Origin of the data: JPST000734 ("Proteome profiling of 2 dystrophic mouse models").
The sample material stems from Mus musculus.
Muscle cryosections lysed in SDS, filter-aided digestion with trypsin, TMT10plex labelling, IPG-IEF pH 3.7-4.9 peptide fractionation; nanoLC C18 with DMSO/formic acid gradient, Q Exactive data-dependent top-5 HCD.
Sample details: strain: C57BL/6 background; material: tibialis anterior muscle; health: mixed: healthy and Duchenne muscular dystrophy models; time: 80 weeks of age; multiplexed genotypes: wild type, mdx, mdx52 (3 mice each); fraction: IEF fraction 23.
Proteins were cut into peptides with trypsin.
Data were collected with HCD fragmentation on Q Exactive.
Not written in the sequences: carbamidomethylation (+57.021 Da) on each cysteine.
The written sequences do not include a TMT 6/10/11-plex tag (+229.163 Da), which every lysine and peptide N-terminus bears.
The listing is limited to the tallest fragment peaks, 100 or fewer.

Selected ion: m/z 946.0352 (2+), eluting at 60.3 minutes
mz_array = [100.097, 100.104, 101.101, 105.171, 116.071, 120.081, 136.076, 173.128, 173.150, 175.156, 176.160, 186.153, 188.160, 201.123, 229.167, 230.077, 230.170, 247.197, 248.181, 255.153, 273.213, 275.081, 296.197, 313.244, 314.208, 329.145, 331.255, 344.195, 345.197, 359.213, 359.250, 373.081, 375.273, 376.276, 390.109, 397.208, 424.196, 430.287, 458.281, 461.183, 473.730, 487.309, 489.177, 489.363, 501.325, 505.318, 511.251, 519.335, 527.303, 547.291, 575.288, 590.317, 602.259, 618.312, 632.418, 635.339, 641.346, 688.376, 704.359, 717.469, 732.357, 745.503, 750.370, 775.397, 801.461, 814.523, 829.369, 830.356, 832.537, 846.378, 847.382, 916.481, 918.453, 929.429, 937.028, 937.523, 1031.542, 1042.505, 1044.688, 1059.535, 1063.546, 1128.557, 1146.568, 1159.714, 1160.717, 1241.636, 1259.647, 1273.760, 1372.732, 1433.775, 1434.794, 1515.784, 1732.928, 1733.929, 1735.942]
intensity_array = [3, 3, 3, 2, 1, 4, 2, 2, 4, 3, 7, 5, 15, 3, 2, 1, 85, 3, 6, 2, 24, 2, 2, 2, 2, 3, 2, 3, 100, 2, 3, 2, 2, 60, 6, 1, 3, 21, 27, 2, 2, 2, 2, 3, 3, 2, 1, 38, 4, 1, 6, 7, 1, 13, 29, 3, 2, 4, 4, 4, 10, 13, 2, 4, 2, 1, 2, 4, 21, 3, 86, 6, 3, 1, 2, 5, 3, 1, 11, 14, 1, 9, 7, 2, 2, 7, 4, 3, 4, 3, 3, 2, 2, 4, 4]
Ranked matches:
* DICNDVLSLLE(+14.02)K 90%
Mods: methylation on E11
Molecular formula: C77[13C]8H145N17[15N]2O26S
Share of listed intensity explained: 78%
Backbone bonds with an ion: 10 of 11
Protein match: 14-3-3 protein zeta/delta (Ywhaz, P63101)
Position in protein: 92-103
Protein's organism: Mus musculus
Order not fixed by the main ion series: V6-L7
Peak labels:
173.128,internal LS-CO
201.123,internal LS
230.077,internal ND
230.170,cleaved tag
275.081,internal CN
296.197,internal LSL-H2O
314.208,internal LSL
329.145,internal NDV
345.197,b1
359.250,y1-NH3
376.276,y1
390.109,internal CND
430.287,a2
458.281,b2
489.177,internal CNDV
501.325,y2-H2O
519.335,y2
590.317,a3
618.312,b3
632.418,y3
704.359,a4
732.357,b4
745.503,y4
814.523,y5-H2O
829.369,b5-H2O
830.356,b5-NH3
832.537,y5
847.382,b5
929.429,b6-NH3
937.028,precursor-H2O^2
937.523,precursor-NH3^2
1031.542,a7
1042.505,b7-NH3
1044.688,y7
1059.535,b7
1128.557,b8-H2O
1146.568,b8
1159.714,y8
1160.717,y8 13C
1241.636,b9-H2O
1259.647,b9
1273.760,y9
1372.732,b10
1515.784,b11